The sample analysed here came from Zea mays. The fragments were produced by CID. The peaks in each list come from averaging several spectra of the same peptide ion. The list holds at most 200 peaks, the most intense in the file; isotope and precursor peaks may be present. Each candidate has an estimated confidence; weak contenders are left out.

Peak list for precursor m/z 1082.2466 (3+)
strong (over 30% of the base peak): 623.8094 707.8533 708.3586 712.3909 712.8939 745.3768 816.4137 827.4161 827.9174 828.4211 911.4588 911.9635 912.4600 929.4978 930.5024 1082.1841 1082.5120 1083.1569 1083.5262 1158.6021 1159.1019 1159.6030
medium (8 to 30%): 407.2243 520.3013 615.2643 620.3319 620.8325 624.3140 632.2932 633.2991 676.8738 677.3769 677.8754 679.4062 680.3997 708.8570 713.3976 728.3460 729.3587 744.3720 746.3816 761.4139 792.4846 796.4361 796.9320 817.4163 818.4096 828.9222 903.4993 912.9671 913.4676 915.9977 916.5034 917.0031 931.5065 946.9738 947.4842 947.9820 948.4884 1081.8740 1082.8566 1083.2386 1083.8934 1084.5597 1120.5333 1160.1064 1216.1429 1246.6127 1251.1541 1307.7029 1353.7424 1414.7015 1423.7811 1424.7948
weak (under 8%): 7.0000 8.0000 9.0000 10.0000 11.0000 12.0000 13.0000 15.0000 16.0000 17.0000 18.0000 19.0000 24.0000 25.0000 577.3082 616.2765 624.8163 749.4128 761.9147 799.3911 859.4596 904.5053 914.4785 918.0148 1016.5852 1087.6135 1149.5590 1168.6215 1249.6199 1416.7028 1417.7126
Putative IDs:
1. AAFDNLIALPAAALAPAPAAPAPPSSETQLPYK 90%
Modifications: none | Share of listed intensity explained: 65%
Ions assigned: b9 929.4978, y16 2+ 827.4161, b9 M+1 930.5024, y18 2+ M+1 911.9635, y18 2+ 911.4588, y18 2+ M+2 912.4600, y13 2+ 707.8533, y11 2+ 623.8094, y24 2+ M+1 1159.1019, y16 2+ M+1 827.9174, y16 2+ M+2 828.4211, b7 745.3768, y24 2+ M+2 1159.6030, y24 2+ 1158.6021, y13 2+ M+1 708.3586, b8 816.4137, y13 1414.7015, y3 407.2243, y11 2+ M+1 624.3140, y24 2+ M+3 1160.1064, y11 1246.6127, b6 632.2932, y19 2+ M+1 947.4842, b9 M+2 931.5065, b7 M+1 746.3816, y13 2+ M+2 708.8570, y18 2+ M+3 912.9671, b15 1423.7811, b8 M+1 817.4163, b7-NH3 728.3460, b15 M+1 1424.7948, b6 M+1 633.2991, y4 520.3013, y16 2+ M+3 828.9222, b7-NH3 M+1 729.3587, y19 2+ 946.9738, y19 2+ M+3 948.4884, y16-H2O 2+ 818.4096, b6-NH3 615.2643, y19 2+ M+2 947.9820, y11 2+ M+2 624.8163, b12 1168.6215, y6 749.4128, b8-NH3 799.3911, b6-NH3 M+1 616.2765, y10 1149.5590